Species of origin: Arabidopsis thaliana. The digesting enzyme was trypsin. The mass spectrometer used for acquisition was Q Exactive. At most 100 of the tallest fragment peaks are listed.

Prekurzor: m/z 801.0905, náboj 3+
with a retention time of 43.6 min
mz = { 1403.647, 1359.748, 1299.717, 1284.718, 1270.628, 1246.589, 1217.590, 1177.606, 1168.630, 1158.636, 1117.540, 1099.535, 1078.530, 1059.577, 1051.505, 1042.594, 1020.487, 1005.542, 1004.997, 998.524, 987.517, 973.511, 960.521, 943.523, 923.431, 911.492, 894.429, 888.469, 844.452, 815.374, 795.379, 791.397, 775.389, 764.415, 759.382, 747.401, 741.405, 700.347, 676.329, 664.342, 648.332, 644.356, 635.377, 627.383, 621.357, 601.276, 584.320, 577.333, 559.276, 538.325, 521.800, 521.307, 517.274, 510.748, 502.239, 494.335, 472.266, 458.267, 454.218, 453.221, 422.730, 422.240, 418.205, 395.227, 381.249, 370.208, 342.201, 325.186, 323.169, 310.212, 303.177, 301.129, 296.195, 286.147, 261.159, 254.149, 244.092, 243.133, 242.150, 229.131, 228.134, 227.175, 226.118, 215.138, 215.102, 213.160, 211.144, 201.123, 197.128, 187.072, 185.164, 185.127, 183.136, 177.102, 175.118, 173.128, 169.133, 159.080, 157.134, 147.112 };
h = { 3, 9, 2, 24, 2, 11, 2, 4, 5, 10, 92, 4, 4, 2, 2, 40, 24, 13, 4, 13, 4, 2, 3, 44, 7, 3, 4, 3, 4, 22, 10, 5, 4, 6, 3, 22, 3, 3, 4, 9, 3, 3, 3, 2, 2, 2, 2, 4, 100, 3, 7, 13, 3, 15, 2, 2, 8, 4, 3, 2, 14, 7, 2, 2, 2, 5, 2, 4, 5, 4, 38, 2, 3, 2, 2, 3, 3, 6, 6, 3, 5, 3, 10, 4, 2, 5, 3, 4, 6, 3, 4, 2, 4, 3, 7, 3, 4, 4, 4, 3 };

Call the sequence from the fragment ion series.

The precursor is at m/z 801.0905, its charge is 3+, and its neutral mass is 2400.250 Da.

y series (read from the C-terminus; start 19.018, water plus a proton):
y1 175.118: +156.100 = R
y2 303.177: +128.059 = Q
y3 418.205: +115.028 = D
y4 517.274: +99.069 = V
y5 664.342: +147.068 = F
y6 795.379: +131.037 = M
y7 923.431: +128.052 = Q
y8 1020.487: +97.056 = P
y9 1117.540: +97.053 = P
y10 1246.589: +129.049 = E
MH+ exceeds the last y ion by 1154.67, corresponding to a gap of unknown composition

b ladder (N-terminus first), start = proton (1.007):
b2 197.128: +196.121 = a gap consistent with P + V
b3 325.186: +128.058 = Q
b4 422.240: +97.054 = P
b5 521.307: +99.067 = V
b7 747.401: +226.094 = a gap consistent with E + P
b8 844.452: +97.051 = P
b9 943.523: +99.071 = V
b10 1042.594: +99.071 = V
b12 1284.718: +242.124 = a gap consistent with E + L/I, or K + N

Joining the ladders at b 1042.594 and y 1246.589: 113.08 = L/I

These steps get as far as {196.121}QPV{226.094}PVVLEPPQMFVDQR, leaving the gaps open. Read L as L or I.

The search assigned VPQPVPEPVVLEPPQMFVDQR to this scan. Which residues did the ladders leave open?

196.121: VP, 196.121 by calculation
226.094: PE, 226.095 by calculation
Total: 2400.251 Da calculated, 2400.250 Da from the precursor.

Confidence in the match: strong, 95%
Peak labels:
- y1+, 175.118
- y2+, 303.177
- y3+, 418.205
- y4+, 517.274
- y5+, 664.342
- y6+, 795.379
- y7+, 923.431
- y8+, 1020.487
- y8++, 510.748
- y9+, 1117.540
- y9++, 559.276
- y10+, 1246.589
- b2+, 197.128
- b3+, 325.186
- b4+, 422.240
- b5+, 521.307
- b7+, 747.401
- b8+, 844.452
- b9+, 943.523
- b10+, 1042.594
- b12+, 1284.718
- y2-NH3+, 286.147
- y7-H2O++, 453.221
- y8-NH3++, 502.239
- y9-H2O+, 1099.535
- a2+, 169.133
- internal VL-CO, 185.164
- internal VL, 213.160
- internal VD, 215.102
- internal LE-CO, 215.138
- internal PQ, 226.118
- internal LE, 243.133
- internal DQ, 244.092
- internal PVV, 296.195
- internal PQP, 323.169
- internal VLE, 342.201
- internal PVVLE, 538.325
- internal PPQMF, 601.276
- internal PEPVVL, 635.377
- internal PQPVPE, 648.332
- internal PPQMFV, 700.347